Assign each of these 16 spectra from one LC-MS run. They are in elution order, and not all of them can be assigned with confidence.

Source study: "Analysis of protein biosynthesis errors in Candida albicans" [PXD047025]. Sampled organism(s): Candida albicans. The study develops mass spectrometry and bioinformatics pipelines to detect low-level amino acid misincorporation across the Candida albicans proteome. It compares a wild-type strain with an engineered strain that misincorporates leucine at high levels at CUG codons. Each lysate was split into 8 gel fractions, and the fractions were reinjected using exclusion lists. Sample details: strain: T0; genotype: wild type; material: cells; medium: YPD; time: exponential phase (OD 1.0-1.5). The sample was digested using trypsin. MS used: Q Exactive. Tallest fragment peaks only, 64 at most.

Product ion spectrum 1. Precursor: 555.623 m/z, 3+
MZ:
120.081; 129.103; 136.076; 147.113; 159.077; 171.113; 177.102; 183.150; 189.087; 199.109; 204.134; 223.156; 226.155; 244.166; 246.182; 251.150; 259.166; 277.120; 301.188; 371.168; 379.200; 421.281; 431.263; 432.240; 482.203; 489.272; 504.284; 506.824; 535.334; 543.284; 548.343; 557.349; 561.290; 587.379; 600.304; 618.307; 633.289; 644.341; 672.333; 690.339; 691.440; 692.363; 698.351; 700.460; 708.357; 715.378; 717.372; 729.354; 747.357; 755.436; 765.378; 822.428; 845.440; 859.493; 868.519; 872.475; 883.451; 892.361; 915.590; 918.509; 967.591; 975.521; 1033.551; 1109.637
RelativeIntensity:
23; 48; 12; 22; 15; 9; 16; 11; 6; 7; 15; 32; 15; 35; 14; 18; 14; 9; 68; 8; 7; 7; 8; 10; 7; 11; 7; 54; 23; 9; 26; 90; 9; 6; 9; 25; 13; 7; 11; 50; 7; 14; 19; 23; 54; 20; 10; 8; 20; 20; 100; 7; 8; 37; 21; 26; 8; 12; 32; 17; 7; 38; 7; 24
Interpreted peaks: {"y1 +K": 147.113, "y2 +P": 244.166, "y4 +ST": 432.240, "y5 +E[+57.0215]": 618.307, "y6 +F": 765.378, "y8 +PL": 975.521, "b2 +AS": 159.077, "b7": 690.339, "y1-H2O": 129.103, "y2-H2O": 226.155, "y5-H2O": 600.304, "y6-H2O": 747.357, "b7-H2O": 672.333, "b9-NH3": 883.451, "imm F": 120.081}
Putative peptide: ASTSTKNPLFE[+57.0215]STPK
Posterior probability: 70%
Competing matches: something else (confidence 30%)

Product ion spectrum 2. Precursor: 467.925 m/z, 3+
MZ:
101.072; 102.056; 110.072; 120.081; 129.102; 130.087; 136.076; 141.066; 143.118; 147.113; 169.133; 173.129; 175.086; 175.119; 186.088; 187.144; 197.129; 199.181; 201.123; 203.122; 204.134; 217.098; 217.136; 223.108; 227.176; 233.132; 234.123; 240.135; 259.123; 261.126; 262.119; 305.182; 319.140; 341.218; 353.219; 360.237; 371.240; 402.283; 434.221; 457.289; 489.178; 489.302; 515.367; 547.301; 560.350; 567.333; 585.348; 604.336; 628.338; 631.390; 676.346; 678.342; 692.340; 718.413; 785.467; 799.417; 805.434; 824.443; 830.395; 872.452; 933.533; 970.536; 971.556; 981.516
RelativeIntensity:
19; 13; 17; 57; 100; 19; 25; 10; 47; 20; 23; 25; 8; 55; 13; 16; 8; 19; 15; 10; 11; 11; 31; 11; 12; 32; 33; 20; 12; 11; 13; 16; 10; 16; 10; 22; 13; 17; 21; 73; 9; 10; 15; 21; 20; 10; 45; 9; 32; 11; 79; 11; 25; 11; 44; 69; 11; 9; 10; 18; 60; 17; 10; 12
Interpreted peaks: {"y1 +R": 175.119, "y2 +K[+57.0215]": 360.237, "y3 +P": 457.289, "y4 +Q": 585.348, "y6 +SI": 785.467, "y8 +GQ": 970.536, "b2 +NF": 262.119, "b3 +G": 319.140, "y4-H2O": 567.333, "b8-H2O": 799.417, "a2": 234.123, "imm Q": 101.072, "imm F": 120.081}
Putative peptide: NFGIGQSIQPK[+57.0215]R
Posterior probability: 90%
Matched intensity: 32%
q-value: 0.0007
Residues the ladder does not order: N1-F2, G5-Q6, S7-I8

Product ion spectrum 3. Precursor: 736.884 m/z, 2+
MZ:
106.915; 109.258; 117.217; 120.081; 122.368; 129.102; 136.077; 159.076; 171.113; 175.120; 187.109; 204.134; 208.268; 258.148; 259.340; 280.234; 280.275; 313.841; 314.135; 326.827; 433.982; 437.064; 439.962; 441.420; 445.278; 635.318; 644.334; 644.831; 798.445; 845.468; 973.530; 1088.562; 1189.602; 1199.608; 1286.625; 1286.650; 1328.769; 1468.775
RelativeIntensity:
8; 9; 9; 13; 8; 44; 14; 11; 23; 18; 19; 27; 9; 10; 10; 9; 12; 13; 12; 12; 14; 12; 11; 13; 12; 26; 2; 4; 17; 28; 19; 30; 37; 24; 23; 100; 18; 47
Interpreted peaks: none made
Putative peptide: no reliable match

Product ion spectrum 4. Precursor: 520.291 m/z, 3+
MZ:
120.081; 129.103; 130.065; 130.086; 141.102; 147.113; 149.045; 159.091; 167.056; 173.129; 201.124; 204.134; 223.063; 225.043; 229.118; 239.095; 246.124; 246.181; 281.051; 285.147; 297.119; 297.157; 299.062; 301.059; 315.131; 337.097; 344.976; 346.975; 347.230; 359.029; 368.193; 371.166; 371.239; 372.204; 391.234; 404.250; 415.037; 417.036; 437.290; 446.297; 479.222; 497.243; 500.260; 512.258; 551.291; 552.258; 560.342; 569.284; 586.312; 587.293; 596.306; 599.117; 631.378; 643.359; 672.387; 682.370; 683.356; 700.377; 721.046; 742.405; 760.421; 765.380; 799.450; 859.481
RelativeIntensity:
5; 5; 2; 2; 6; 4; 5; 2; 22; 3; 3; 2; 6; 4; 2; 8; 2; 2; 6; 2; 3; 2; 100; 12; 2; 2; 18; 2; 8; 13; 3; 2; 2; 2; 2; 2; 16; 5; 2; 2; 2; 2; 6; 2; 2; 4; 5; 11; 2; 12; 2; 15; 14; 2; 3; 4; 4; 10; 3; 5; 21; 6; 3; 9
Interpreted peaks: {"y1 +K": 147.113, "y2 +V": 246.181, "y3 +T": 347.230, "y4 +V": 446.297, "y5 +N": 560.342, "y6 +A": 631.378, "y7 +E": 760.421, "y8 +V": 859.481, "b2 +[+57.0215]-KW": 372.204, "b3 +Q": 500.260, "b4 +S": 587.293, "b5 +L": 700.377, "b6 +V": 799.450, "y1-H2O": 129.103, "y1-NH3": 130.086, "y7-H2O": 742.405, "b4-H2O": 569.284, "b4-H2O^2+": 285.147, "b5-H2O": 682.370, "b5-NH3": 683.356, "a5": 672.387, "internal EAN-H2O": 297.119, "internal EAN": 315.131, "imm W": 159.091}
Putative peptide: [+57.0215]-KWQSLVEANVTVK
Posterior probability: 55%
Competing matches: K[+57.0215]WQSLVEANVTVK (confidence 20%); something else (confidence 25%)
The peaks do not settle the modification site.

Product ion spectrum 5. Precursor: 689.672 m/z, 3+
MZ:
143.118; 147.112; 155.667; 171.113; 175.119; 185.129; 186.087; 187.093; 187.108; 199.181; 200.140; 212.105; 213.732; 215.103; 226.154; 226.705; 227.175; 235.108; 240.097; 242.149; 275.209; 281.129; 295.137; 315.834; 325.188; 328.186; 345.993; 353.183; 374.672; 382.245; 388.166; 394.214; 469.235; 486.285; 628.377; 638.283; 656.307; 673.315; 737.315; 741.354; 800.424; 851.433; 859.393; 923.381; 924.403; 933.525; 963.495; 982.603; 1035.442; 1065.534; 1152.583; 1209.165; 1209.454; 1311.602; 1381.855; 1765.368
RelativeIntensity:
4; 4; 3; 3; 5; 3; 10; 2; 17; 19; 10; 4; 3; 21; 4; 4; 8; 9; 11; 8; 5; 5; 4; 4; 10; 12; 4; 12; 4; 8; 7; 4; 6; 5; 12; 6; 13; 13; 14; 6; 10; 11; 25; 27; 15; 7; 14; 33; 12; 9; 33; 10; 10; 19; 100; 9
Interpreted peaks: {"y1 +R": 175.119, "y5": 628.377, "y6 +D[+57.0215]": 800.424, "y7 +Y": 963.495, "y10 +C[+57.0215]ST": 1311.602, "y10^2+": 656.307, "y12^2+ +GI": 741.354, "b3 +GAG": 186.087, "b5 +AM": 388.166}
Putative peptide: GAGAMVVGIC[+57.0215]STYD[+57.0215]PEKVR
Posterior probability: 40%
Competing matches: something else (confidence 60%)

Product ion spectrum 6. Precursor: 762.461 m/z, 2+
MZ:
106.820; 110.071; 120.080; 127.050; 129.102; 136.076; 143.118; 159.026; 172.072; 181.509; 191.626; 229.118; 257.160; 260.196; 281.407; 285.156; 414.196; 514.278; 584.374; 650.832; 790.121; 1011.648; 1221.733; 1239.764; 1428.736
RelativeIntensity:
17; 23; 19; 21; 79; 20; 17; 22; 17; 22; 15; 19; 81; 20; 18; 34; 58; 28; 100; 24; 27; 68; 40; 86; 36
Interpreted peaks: {"y2 +IK": 260.196, "y6": 584.374, "y10": 1011.648, "y12 +EV": 1239.764, "b1 +[+57.0215]-N": 172.072, "b2 +I": 285.156, "b3 +E": 414.196, "y1-H2O": 129.102, "a2": 257.160, "internal EV": 229.118}
Putative peptide: [+57.0215]-NIEVSVLKPGAVIK
Posterior probability: 35%
Competing matches: something else (confidence 65%)

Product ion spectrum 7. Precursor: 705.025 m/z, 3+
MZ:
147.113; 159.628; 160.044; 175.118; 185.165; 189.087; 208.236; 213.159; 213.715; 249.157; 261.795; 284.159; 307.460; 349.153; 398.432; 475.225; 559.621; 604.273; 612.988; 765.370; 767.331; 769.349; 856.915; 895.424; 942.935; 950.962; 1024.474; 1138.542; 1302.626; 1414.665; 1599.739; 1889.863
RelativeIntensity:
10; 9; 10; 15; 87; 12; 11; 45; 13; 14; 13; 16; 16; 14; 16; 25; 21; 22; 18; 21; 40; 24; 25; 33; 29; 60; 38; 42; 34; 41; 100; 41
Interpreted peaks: {"y1 +R": 175.118, "y3 +E[+57.0215]N": 475.225, "y4 +E": 604.273, "y5 +Y": 767.331, "y6 +K": 895.424, "y7 +E": 1024.474, "y10 +NYI": 1414.665, "y12 +NA": 1599.739, "y13^2+ +I": 856.915, "y15^2+ +ST": 950.962, "b2 +LV": 213.159, "a2": 185.165, "internal ST": 189.087, "internal ANY": 349.153}
Putative peptide: LVSTINANYIEKYEE[+57.0215]NR
Posterior probability: 70%
Competing matches: something else (confidence 30%)

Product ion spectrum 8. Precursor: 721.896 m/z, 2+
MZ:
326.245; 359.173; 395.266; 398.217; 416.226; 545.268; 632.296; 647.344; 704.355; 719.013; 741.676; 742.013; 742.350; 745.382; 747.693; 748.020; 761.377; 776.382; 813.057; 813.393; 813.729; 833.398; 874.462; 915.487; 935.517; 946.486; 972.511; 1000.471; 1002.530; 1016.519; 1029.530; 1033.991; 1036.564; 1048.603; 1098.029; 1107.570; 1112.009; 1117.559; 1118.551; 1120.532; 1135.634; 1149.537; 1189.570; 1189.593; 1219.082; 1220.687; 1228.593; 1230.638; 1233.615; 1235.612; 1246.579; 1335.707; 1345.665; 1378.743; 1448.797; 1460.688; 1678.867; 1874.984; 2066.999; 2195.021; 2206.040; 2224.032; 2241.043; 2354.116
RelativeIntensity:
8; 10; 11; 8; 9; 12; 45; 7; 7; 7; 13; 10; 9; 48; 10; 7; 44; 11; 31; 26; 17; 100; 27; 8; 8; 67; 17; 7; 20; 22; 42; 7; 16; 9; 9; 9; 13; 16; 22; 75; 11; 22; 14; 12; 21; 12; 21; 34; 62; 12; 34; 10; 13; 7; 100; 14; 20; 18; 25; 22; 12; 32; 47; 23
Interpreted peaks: {"y5": 704.355, "y6 +G": 761.377, "y7 +L": 874.462, "y9 +GA": 1002.530, "y10 +D": 1117.559, "y11 +I": 1230.638, "b3 +LVI": 326.245}
Putative peptide: LVIDGALGTE[+57.0215]LER
Posterior probability: 20%
Competing matches: LVIDGALGTELE[+57.0215]R (confidence 15%); something else (confidence 65%)
The peaks do not settle the modification site.

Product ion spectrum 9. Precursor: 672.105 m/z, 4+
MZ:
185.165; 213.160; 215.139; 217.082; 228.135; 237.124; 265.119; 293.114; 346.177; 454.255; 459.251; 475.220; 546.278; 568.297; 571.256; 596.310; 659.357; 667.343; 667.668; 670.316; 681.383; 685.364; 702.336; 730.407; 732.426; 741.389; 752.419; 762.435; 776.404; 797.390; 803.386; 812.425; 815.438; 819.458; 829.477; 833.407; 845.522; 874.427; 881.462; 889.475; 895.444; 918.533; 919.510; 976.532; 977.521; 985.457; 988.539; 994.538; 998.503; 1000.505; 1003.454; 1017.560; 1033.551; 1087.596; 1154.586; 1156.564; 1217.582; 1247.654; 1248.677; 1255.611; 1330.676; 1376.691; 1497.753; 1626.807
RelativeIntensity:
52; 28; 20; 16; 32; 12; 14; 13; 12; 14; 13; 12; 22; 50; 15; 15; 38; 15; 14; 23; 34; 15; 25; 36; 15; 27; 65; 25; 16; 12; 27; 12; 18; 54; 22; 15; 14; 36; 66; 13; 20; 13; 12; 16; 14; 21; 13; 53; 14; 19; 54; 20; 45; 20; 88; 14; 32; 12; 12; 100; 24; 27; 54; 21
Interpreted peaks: {"y6": 732.426, "y7 +S": 819.458, "y8 +V": 918.533, "y9 +D": 1033.551, "y11 +DV": 1247.654, "y12 +E": 1376.691, "y16^2+": 895.444, "b2 +VL": 213.160, "a2": 185.165}
Putative peptide: VLADGIQKAQDAVEDVDVSAE[+57.0215]SIKK
Posterior probability: 25%
Competing matches: VLADGIQKAQDAVEDVDVSAESIK[+57.0215]K (confidence 15%); something else (confidence 60%)
The peaks do not settle the modification site.

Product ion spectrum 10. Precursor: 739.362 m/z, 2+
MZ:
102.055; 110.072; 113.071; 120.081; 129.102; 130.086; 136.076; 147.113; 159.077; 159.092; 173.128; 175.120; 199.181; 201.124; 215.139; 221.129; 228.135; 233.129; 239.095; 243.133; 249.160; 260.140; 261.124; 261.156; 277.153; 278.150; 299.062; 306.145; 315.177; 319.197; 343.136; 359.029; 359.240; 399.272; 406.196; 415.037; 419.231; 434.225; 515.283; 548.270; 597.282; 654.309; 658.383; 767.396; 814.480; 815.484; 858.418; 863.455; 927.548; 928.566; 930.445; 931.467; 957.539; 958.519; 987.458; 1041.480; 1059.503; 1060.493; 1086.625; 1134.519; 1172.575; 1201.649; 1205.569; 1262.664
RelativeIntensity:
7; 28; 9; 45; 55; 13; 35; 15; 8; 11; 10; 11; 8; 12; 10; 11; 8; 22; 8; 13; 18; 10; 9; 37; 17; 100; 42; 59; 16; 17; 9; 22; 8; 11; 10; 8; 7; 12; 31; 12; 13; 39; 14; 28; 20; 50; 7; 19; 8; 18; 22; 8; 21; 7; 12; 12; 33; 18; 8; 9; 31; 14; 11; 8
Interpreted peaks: {"y1 +K": 147.113, "y3 +TA": 319.197, "y4 +D": 434.225, "y5 +Y": 597.282, "y6 +G": 654.309, "y7 +L": 767.396, "y8 +Y": 930.445, "y9 +E": 1059.503, "y10 +I": 1172.575, "b1 +[+57.0215]-T": 159.077, "b2 +F": 306.145, "b3 +I": 419.231, "b4 +E": 548.270, "y1-H2O": 129.102, "y1-NH3": 130.086, "y2-NH3": 201.124, "y9-H2O": 1041.480, "a2": 278.150, "internal IE-CO": 215.139, "internal IE": 243.133, "internal YL-CO": 249.160, "internal YL": 277.153, "internal IEY": 406.196, "imm E": 102.055, "imm F": 120.081, "imm Y": 136.076}
Putative peptide: [+57.0215]-TFIEYLGYDTAK
Posterior probability: 80%
Competing matches: something else (confidence 20%)

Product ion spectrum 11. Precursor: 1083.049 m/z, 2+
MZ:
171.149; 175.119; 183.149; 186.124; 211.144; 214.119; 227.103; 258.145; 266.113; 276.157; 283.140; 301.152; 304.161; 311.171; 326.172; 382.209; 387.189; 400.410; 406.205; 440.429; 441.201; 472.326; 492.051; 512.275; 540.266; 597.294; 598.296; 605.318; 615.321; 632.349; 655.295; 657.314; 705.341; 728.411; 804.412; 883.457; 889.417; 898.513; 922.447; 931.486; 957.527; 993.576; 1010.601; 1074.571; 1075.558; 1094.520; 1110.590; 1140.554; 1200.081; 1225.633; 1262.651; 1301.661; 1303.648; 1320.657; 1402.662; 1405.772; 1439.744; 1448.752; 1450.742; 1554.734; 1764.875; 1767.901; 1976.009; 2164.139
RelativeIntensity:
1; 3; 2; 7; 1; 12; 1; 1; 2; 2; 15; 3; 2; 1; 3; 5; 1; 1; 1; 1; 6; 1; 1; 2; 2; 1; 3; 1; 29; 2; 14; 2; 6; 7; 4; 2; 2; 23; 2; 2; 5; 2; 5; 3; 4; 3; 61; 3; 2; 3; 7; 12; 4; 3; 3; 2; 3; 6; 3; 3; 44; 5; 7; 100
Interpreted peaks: {"y1 +R": 175.119, "y5": 615.321, "y6 +I": 728.411, "y8 +GI": 898.513, "y10 +PD": 1110.590, "y11 +D": 1225.633, "y14 +DDV": 1554.734, "y16 +PL": 1764.875, "b2 +NV": 214.119, "b3 +S": 301.152, "y5-NH3": 598.296, "b3-H2O": 283.140, "b4-H2O": 382.209, "b9-NH3": 922.447, "a2": 186.124, "internal PL-CO": 183.149, "internal PL": 211.144, "internal PLD": 326.172, "internal PLDD": 441.201, "internal PLDDV": 540.266, "internal PLDDVD": 655.295}
Putative peptide: NVSVPLDDVDPDGIIPTNQR via the M+1 peak
Posterior probability: 99%
Matched intensity: 53%
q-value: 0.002
Residues the ladder does not order: N1-V2, P5-L6, D7-V9, P11-D12, G13-I14, P16-Q19

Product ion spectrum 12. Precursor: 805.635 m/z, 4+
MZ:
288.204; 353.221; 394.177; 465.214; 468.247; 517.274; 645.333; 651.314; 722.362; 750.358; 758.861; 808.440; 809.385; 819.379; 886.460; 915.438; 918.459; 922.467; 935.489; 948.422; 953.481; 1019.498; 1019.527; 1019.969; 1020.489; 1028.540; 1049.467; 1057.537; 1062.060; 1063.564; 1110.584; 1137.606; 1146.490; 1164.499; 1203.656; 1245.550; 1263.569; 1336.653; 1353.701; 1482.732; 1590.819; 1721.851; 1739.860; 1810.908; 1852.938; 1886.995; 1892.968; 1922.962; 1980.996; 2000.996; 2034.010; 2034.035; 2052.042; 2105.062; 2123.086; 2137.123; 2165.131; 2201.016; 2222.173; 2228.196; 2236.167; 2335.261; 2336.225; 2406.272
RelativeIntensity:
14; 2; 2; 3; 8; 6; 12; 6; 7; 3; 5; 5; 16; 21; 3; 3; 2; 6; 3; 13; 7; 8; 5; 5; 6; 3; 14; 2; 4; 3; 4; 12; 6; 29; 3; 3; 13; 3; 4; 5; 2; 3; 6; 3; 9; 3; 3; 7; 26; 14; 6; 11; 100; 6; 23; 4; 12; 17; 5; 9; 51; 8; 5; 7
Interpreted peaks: {"y3 +C[+57.0215]SK": 394.177, "y4 +A": 465.214, "y6 +SV": 651.314, "y7 +A": 722.362, "y8 +S": 809.385, "y9 +L": 922.467, "y10 +P": 1019.527, "y19^2+": 1020.489, "b16^2+": 918.459, "b19 +SDY": 2201.016}
Putative peptide: GKD[+57.0215]NFADEFVDEKIGLSDYPLSASVAC[+57.0215]SK
Posterior probability: 10%
Competing matches: [+57.0215]-GKDNFADEFVDEKIGLSDYPLSASVAC[+57.0215]SK (confidence 10%); GKDNFAD[+57.0215]EFVDEKIGLSDYPLSASVAC[+57.0215]SK (confidence 5%); GKDNFADE[+57.0215]FVDEKIGLSDYPLSASVAC[+57.0215]SK (confidence 5%); something else (confidence 70%)
The peaks do not settle the modification site.

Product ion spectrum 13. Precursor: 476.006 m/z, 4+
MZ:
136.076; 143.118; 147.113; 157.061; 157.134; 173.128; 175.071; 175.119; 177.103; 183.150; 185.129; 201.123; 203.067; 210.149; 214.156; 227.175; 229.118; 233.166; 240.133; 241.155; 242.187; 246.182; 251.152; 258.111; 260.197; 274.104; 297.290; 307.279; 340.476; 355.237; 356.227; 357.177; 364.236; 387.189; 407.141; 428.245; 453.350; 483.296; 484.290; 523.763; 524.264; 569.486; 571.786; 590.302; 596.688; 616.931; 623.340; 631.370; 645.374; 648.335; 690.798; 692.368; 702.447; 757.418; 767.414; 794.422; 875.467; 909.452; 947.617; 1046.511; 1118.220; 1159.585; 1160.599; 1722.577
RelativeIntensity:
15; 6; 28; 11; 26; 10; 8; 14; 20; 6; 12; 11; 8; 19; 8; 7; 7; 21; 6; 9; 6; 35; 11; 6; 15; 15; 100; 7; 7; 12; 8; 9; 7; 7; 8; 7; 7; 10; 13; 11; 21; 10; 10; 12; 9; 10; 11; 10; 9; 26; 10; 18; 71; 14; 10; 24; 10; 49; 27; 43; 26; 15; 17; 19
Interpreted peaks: {"y1 +K": 147.113, "y2 +I": 260.197, "y4 +SH": 484.290, "y6 +YF": 794.422, "y7 +D": 909.452, "y8 +H": 1046.511, "y8^2+": 523.763, "y9 +L": 1159.585, "y12^2+ +LQL": 757.418, "b2 +IA": 185.129, "b4 +SD": 387.189, "y2-H2O": 242.187, "y9-NH3^2+": 571.786, "y11-NH3^2+": 692.368, "a2": 157.134, "internal ASD": 274.104, "internal LQL": 355.237, "internal DLQ": 357.177, "internal LLH": 364.236, "imm Y": 136.076, "y8^2+ iso1": 524.264}
Putative peptide: IASDLQLLHDYFSHIK via the M+1 peak
Posterior probability: 99%
Matched intensity: 36%
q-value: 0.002
Residues the ladder does not order: I1-A2, S3-D4, L5-L7, Y11-F12, S13-H14

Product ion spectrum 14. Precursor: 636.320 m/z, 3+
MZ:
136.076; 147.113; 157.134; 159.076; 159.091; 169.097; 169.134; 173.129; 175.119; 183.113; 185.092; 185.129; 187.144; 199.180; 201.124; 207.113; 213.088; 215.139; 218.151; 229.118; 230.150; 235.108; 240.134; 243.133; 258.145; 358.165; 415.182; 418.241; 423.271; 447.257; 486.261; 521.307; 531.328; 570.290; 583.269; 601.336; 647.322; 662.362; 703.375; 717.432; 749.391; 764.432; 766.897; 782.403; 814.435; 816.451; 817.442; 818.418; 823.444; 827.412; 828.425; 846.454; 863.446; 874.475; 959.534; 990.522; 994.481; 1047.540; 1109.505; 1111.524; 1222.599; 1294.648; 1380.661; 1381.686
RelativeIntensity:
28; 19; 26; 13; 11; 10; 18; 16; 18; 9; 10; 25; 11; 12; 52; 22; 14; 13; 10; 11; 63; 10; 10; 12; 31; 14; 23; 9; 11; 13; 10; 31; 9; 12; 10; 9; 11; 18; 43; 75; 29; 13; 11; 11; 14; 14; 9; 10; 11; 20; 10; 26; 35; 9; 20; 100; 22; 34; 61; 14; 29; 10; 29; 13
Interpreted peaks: {"y1 +R": 175.119, "y3 +KD": 418.241, "y4 +I": 531.328, "y5 +M": 662.362, "y6 +S": 749.391, "y7 +N": 863.446, "y8 +M": 994.481, "y9 +D": 1109.505, "y10 +I": 1222.599, "y11^2+ +A": 647.322, "y12 +S": 1380.661, "b2 +DL": 229.118, "a2": 201.124}
Putative peptide: DLPSLSAIDMNSMIKDR via the M+1 peak
Posterior probability: 99%
Matched intensity: 25%
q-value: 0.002
Residues the ladder does not order: D1-L2, P3-L5, K15-D16

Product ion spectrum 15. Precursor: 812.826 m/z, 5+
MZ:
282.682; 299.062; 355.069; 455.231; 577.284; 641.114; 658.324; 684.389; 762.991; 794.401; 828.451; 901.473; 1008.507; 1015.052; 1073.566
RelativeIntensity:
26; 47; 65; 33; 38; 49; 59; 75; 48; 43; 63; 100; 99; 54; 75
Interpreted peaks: {"y16^2+": 901.473, "y18^2+ +NL": 1015.052, "b12^2+": 684.389}
Putative peptide: EYKPVTVDKPIPNTYDLGNLATFDPNPLDNEKLLSK via the M+1 peak
Posterior probability: 60%
Competing matches: something else (confidence 40%)

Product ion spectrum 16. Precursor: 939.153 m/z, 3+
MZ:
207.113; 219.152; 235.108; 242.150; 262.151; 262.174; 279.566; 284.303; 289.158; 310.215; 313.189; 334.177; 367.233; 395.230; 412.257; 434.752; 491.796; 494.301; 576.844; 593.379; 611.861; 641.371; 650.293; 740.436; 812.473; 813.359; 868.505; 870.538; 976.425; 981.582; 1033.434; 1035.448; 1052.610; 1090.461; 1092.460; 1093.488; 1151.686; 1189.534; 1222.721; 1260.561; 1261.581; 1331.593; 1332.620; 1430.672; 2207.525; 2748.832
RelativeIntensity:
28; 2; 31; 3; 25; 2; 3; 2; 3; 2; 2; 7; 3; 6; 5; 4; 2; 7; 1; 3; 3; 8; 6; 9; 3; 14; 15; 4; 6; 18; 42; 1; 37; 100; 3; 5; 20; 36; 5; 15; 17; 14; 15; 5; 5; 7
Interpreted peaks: {"y2 +SR": 262.151, "y5 +C[+57.0215]LD": 650.293, "y6 +Y": 813.359, "y7 +Y": 976.425, "y8 +G": 1033.434, "y9 +G": 1090.461, "y10 +V": 1189.534, "y11 +A": 1260.561, "y12 +A": 1331.593, "y13 +V": 1430.672, "b2 +SF": 235.108, "b3 +V": 334.177, "a2": 207.113, "internal AGL": 242.150, "internal PIV": 310.215, "internal AGLA": 313.189, "internal PSPI": 395.230, "internal PSPIV": 494.301}
Putative peptide: SFVPSPIVFVAGLAVAAVGGYYC[+57.0215]LDSR
Posterior probability: 90%
Matched intensity: 63%
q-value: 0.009
Residues the ladder does not order: S1-F2, P4-A14, C23-D25, S26-R27